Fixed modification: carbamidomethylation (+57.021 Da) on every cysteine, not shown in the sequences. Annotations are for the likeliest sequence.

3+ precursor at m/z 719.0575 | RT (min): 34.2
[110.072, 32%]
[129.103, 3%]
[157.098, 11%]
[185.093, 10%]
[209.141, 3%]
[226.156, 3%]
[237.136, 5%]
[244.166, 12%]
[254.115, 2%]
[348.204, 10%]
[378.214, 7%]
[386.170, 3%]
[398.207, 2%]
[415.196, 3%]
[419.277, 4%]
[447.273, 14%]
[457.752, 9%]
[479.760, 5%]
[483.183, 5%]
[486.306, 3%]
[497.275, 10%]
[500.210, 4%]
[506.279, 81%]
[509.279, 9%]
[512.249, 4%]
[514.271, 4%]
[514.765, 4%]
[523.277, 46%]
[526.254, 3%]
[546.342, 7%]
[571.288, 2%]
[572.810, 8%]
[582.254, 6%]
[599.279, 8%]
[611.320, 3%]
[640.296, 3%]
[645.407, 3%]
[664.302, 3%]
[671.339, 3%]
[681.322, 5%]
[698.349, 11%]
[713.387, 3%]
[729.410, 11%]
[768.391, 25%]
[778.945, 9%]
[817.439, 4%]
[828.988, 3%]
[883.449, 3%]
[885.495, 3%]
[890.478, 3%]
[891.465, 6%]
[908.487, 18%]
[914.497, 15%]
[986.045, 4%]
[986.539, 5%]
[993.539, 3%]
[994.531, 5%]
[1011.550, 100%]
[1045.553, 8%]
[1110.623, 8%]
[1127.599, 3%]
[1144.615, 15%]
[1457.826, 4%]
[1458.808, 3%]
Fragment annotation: y2 +PK (244.17); y4 +NK (486.31); y7 +TTE (817.44); y8 +P (914.50); y8(2+) (457.75); y9 +P (1011.55); y9(2+) (506.28); y10 +V (1110.62); y13 +PIH (1457.83); y13(2+) (729.41); y14(2+) +V (778.95); y16(2+) +NV (885.50); y18(2+) +SN (986.05); b2 +SP (185.09); b4 +SN (386.17); b5 +N (500.21); b6 +V (599.28); b7 +V (698.35); b9 +PI (908.49); b10 +H (1045.55); b10(2+) (523.28); b11 +V (1144.62); b11(2+) (572.81); y1-H2O (129.10); y2-H2O (226.16); y9-H2O (993.54); y9-NH3 (994.53); y9-H2O(2+) (497.28); b3-H2O (254.12); b5-NH3 (483.18); b6-NH3 (582.25); b7-NH3 (681.32); b9-H2O (890.48); b9-NH3 (891.47); b10-H2O(2+) (514.27); b10-NH3(2+) (514.77); b11-NH3 (1127.60); b17-H2O(2+) (883.45); a2 (157.10); a6 (571.29); p-NH3(3+) (713.39); HV-CO internal (209.14); HV internal (237.14); PIH internal (348.20); SNNV internal (415.20); VPIH internal (447.27); PSNNV internal (512.25); PPTTE internal (526.25); PSNNVV internal (611.32); PPTTEN internal (640.30); PTTENK internal (671.34); imm. H (110.07); y18(2+)+i (986.54)
Sequences that fit:
1) SPSNNVVPIHVPPTTENKPK	95%
Chemical formula: C95H155N27O30
Mass error: +3.4 ppm
Explained intensity: 89%
Bond coverage: 12 of 19
From protein: Ras-related protein Rab-11A (RAB11A, P62491)
Protein positions: 190-209
Protein's organism: Homo sapiens
Residues the ladder does not order: S1-P2, S3-N4, P8-I9, T14-E16, N17-K18, P19-K20

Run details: Source organism: Homo sapiens. Fragmentation = HCD.